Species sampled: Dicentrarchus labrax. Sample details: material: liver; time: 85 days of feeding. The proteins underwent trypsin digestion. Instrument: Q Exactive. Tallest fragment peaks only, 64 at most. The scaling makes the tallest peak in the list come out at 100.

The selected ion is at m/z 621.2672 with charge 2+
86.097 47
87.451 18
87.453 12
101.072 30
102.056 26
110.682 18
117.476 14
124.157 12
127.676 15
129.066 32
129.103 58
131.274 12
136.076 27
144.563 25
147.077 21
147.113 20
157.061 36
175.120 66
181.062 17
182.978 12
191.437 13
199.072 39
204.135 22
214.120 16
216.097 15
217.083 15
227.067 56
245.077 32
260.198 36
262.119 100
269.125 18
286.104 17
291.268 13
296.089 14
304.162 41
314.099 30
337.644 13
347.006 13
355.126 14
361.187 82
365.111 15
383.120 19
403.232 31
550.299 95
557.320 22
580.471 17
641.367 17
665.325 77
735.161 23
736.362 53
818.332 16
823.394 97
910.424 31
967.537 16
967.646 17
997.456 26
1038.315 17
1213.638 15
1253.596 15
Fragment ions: {"102.056": "a1", "175.120": "y1", "217.083": "a2", "227.067": "b2-H2O", "245.077": "b2", "304.162": "y2", "314.099": "b3-H2O", "403.232": "y3", "550.299": "y4", "665.325": "y5", "736.362": "y6", "823.394": "y7", "910.424": "y8", "997.456": "y9"}
Interpretation: EDSSSADFVER (high, 99%)
Mods: none
Chemical formula: C50H76N14O23
Bond coverage: 9 of 10
Precursor neutral mass: 1240.520 Da
Order not shown by the fragments: E1-D2